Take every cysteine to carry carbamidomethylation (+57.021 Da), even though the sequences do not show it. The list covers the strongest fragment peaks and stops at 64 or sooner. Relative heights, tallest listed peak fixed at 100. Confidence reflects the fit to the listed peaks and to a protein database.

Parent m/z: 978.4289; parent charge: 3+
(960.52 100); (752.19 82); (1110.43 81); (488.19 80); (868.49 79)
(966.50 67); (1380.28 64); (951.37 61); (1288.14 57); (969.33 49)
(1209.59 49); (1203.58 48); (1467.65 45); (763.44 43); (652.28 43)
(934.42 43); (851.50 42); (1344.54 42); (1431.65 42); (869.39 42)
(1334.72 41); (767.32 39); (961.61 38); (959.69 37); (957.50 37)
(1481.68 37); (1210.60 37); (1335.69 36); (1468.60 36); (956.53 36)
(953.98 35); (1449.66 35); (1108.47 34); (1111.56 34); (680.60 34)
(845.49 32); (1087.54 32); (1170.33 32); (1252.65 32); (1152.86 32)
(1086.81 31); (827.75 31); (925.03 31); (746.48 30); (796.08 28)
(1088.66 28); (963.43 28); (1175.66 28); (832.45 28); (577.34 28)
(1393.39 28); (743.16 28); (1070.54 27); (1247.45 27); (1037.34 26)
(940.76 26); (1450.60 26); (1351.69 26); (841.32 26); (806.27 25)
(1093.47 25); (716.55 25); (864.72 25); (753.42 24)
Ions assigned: 577.34 (y5), 763.44 (y6 +W), 1108.47 (y9 +DET), 752.19 (y13++), 1152.86 (y21++), 1203.58 (y22++ +T), 1175.66 (b11), 680.60 (b13++ +NA), 1431.65 (b14 +A), 841.32 (b16++ +YS), 1288.14 (b24++), 1344.54 (b25++ +L), 1380.28 (b26++ +A), 746.48 (y6-NH3), 832.45 (b16-H2O++), 716.55 (b14++ or b7), 1252.65 (y11 or b23++)
Shortlist:
* IVEADTSDDQTNAAYSGSDETWM[+15.9949]ALAR (90%)
Precursor error: -0.7 ppm
Matched intensity: 27%
Cleavages seen: 12 of 26
Organism: Magallana gigas
Order not shown by the fragments: I1-D5, S7-T11, N12-A13, Y15-S16, G17-S18, D19-T21, M23-A24

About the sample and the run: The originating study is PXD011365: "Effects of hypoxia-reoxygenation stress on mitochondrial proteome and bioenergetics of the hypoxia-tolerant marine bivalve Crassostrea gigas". Sample from Magallana gigas. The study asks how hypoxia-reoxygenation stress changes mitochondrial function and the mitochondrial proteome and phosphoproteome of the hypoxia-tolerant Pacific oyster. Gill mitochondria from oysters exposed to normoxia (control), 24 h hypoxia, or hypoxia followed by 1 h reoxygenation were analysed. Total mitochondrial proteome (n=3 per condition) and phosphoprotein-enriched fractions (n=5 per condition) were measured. Sample details: material: gill mitochondria; extract: phosphoprotein-enriched mitochondrial proteins. For digestion, trypsin was used. Fragment m/z values are accurate only to about 0.5.